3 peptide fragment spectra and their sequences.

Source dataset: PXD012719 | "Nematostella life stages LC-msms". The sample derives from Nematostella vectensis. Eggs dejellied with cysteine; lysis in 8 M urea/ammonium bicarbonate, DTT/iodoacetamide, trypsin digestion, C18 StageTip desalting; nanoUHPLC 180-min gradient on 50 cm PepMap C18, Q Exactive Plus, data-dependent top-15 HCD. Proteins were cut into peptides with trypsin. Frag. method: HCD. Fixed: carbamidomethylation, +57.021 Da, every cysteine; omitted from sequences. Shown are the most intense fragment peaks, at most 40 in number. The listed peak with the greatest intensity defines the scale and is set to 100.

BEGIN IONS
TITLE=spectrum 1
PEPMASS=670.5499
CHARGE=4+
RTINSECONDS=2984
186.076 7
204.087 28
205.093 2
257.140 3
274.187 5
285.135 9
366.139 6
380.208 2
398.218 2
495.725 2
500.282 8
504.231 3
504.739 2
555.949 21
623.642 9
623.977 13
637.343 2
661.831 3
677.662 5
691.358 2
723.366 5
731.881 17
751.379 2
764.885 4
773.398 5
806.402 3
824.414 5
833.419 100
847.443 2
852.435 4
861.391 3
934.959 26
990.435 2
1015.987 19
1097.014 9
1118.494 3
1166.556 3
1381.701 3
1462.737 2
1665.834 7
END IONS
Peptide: HFIN(HexNAc2Hex5)VTNHPEVR
ID confidence: fairly confident, 90%
Molecular formula: C111H175N23O53; Calculated mass: 2678.1706 Da; Intensity explained: 85%
Matched peaks: [(833.419, "Y1^2+"), (204.087, "oxonium HexNAc"), (934.959, "Y2^2+"), (555.949, "Y1^3+"), (1015.987, "Y3^2+"), (731.881, "Y0^2+"), (623.977, "Y2^3+ 13C"), (623.642, "Y2^3+"), (285.135, "b2"), (1097.014, "Y4^2+"), (500.282, "y4"), (1665.834, "Y1"), (186.076, "oxonium HexNAc-H2O"), (366.139, "oxonium HexHexNAc"), (274.187, "y2"), (677.662, "Y3^3+"), (852.435, "y7"), (257.140, "a2"), (398.218, "b3"), (751.379, "y6"), (637.343, "y5"), (380.208, "b3-H2O")]

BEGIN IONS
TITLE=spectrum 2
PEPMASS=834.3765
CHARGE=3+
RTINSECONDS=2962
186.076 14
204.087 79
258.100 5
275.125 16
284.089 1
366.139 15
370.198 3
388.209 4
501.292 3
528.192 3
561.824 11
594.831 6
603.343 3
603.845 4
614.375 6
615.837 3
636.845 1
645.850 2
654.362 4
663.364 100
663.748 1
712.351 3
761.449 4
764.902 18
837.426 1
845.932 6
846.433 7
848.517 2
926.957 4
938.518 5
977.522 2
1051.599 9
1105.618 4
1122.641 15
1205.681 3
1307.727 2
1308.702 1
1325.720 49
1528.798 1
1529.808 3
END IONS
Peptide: HHILLFTN(HexNAc2Hex6)K
ID confidence: fairly confident, 90%
Molecular formula: C105H169N17O52; Calculated mass: 2500.1103 Da; Intensity explained: 85%
Matched peaks: [(663.364, "Y1^2+"), (204.087, "oxonium HexNAc"), (1325.720, "Y1"), (764.902, "Y2^2+"), (275.125, "b2"), (366.139, "oxonium HexHexNAc"), (1122.641, "Y0"), (186.076, "oxonium HexNAc-H2O"), (561.824, "Y0^2+"), (846.433, "Y3^2+ 13C"), (614.375, "b5"), (845.932, "Y3^2+"), (761.449, "b6"), (388.209, "b3"), (926.957, "Y4^2+"), (528.192, "oxonium Hex2HexNAc"), (501.292, "b4"), (370.198, "b3-H2O"), (848.517, "y7"), (1528.798, "Y2")]

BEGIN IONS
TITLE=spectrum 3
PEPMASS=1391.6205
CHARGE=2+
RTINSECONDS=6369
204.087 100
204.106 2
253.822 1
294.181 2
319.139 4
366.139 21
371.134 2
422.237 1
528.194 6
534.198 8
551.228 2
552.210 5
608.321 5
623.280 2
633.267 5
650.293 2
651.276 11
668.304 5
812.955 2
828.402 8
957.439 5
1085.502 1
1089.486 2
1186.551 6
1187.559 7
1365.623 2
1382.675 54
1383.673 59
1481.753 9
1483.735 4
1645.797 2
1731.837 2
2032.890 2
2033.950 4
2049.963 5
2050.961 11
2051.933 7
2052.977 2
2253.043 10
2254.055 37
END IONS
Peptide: GN(HexNAc2Hex2)FSYVPVTQEGYWQFK with an M+2 precursor
ID confidence: fairly confident, 90%
Molecular formula: C126H178N24O47; Calculated mass: 2779.2276 Da; Intensity explained: 89%
Matched peaks: [(204.087, "oxonium HexNAc"), (1383.673, "y11 13C"), (1382.675, "y11"), (2254.055, "Y1 13C"), (366.139, "oxonium HexHexNAc"), (2050.961, "Y0 13C"), (651.276, "b6-NH3"), (2253.043, "Y1"), (1481.753, "y12"), (828.402, "y6"), (1187.559, "y9 13C"), (528.194, "oxonium Hex2HexNAc"), (1186.551, "y9"), (668.304, "b6"), (957.439, "y7"), (552.210, "b5-NH3"), (608.321, "y4"), (2049.963, "Y0"), (319.139, "b3"), (650.293, "b6-H2O"), (551.228, "b5-H2O"), (1731.837, "y14"), (294.181, "y2"), (1085.502, "y8"), (422.237, "y3")]